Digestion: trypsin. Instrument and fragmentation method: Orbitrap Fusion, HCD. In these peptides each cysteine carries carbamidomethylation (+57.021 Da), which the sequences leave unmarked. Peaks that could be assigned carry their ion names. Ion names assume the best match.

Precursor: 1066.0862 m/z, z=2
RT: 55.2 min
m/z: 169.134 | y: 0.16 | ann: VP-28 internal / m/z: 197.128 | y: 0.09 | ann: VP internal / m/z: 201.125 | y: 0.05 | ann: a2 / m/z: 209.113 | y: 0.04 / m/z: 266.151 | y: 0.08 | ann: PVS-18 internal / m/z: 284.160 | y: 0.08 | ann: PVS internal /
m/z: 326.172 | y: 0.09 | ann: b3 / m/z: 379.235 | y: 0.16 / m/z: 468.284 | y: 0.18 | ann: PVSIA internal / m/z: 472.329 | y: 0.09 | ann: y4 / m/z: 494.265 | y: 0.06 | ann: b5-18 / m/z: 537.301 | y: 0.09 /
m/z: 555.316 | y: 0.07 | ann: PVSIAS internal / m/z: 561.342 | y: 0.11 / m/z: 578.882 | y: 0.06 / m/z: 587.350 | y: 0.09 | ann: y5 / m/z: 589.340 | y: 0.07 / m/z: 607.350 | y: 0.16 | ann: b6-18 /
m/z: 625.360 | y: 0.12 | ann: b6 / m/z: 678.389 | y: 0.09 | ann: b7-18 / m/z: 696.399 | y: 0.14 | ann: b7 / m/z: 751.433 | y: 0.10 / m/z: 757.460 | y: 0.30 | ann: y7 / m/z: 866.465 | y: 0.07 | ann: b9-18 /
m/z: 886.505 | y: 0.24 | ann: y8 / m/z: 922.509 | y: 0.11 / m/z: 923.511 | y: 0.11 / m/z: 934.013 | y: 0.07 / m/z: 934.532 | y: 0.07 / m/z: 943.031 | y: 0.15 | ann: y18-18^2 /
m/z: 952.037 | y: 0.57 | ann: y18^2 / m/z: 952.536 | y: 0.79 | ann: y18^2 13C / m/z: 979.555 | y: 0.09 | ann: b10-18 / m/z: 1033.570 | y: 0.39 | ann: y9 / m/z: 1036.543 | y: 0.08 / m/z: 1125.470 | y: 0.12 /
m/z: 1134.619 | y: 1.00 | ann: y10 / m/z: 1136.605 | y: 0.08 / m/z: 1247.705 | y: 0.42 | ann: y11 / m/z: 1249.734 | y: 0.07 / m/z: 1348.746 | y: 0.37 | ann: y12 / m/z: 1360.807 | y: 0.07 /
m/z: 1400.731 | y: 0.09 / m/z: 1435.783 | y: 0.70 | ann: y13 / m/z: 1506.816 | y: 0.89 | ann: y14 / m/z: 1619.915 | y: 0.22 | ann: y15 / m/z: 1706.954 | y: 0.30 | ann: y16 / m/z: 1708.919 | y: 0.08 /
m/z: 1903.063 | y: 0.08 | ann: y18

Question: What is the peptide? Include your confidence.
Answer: EVPVSIASTITFEGLDALLR [almost certain]